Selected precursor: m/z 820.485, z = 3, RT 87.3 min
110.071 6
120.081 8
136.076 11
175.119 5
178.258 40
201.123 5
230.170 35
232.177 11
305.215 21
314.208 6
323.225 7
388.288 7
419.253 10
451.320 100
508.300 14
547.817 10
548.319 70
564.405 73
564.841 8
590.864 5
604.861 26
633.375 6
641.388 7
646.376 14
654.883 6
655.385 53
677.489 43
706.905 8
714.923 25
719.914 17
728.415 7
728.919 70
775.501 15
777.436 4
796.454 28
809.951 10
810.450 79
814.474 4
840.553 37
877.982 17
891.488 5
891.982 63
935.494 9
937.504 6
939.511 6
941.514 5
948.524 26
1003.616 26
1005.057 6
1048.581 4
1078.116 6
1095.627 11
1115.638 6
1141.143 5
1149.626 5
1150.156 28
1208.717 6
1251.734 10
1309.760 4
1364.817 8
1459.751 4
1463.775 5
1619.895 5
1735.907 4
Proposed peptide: [TMTpro]-NEK[TMTpro]DLTFYYLIK[TMTpro] (high, 99%)
Theoretical neutral mass: 2458.4293 Da | Cleavages seen: 8 of 11
Interpreted peaks:
mz,ion
451.320,y1
810.450,b8++
564.405,y2
548.319,b4++
728.919,b7++
891.982,b9++
655.385,b6++
677.489,y3
840.553,y4
948.524,b10++
1003.616,y5
604.861,b5++
305.215,tag ion
719.914,b7-H2O++
646.376,b6-H2O++
136.076,Imm-Y
1095.627,b4
1251.734,y7
1364.817,y8
120.081,Imm-F
1208.717,b5
939.511,b10-H2O++
1619.895,b8
1309.760,b6
814.474,parent-H2O+++

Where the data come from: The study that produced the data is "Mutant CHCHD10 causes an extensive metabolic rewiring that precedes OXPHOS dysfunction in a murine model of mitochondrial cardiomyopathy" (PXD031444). Sample species: Mus musculus. Recorded for this sample: material: heart. Proteolysis was carried out with trypsin. How were the spectra acquired? On Orbitrap Fusion Lumos, using HCD.